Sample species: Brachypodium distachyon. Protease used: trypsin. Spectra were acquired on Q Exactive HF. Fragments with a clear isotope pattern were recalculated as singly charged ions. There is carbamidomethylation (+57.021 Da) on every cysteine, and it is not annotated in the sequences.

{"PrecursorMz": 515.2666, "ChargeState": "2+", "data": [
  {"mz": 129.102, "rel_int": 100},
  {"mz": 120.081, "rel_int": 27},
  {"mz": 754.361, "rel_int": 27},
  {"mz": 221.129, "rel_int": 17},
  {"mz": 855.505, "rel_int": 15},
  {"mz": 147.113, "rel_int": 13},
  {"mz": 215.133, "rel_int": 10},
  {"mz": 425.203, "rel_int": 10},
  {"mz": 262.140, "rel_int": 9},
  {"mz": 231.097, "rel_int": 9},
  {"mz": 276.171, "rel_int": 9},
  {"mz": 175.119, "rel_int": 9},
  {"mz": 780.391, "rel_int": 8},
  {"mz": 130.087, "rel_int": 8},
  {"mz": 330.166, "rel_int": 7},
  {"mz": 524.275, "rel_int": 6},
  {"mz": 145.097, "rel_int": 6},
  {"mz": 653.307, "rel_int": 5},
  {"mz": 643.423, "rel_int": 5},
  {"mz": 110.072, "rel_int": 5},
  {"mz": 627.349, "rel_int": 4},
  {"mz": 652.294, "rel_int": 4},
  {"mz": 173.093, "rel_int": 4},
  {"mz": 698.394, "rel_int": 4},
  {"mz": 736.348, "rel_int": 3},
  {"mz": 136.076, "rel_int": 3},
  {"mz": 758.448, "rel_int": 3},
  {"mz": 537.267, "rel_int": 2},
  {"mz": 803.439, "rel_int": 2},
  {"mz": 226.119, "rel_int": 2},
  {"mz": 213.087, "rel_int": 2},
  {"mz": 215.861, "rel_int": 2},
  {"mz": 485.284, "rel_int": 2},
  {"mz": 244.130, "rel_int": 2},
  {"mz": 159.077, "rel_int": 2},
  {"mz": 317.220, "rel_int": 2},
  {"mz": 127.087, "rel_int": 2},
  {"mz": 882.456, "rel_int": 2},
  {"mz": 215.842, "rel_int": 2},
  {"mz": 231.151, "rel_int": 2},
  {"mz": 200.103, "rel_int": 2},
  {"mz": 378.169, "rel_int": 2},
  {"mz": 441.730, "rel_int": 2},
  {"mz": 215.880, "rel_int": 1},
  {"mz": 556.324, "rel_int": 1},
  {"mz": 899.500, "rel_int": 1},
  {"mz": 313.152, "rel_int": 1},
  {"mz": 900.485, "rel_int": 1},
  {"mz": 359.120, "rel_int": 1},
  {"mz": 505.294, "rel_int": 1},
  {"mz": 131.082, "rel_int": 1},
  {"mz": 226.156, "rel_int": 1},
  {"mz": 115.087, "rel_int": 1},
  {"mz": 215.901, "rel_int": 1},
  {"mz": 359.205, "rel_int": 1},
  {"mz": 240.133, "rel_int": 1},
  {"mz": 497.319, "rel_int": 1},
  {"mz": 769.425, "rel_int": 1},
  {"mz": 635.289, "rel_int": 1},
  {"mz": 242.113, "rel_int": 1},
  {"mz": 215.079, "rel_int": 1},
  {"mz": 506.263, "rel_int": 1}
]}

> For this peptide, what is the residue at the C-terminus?
Lysine, i.e. K.

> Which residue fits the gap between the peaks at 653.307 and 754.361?
The match is threonine (T): gap 101.054, residue mass 101.048.

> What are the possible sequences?
FKTEVYDK - near certain, 99%

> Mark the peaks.
120.08 imm. F | 129.10 y1-18 | 130.09 y1-17 | 136.08 imm. Y | 147.11 y1 | 244.13 y2-18 | 262.14 y2 | 276.17 b2 | 330.17 internal TEV | 359.21 b3-18 | 378.17 internal VYD | 425.20 y3 | 441.73 y7(2+) | 506.26 b4 | 524.28 y4 | 653.31 y5 | 736.35 y6-18 | 754.36 y6 | 882.46 y7

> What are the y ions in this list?
y1, y2, y3, y4, y5, y6 and y7.

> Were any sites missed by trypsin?
1; cleavage was missed after K2.

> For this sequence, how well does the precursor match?
Computed m/z 515.2662, giving +0.8 ppm error.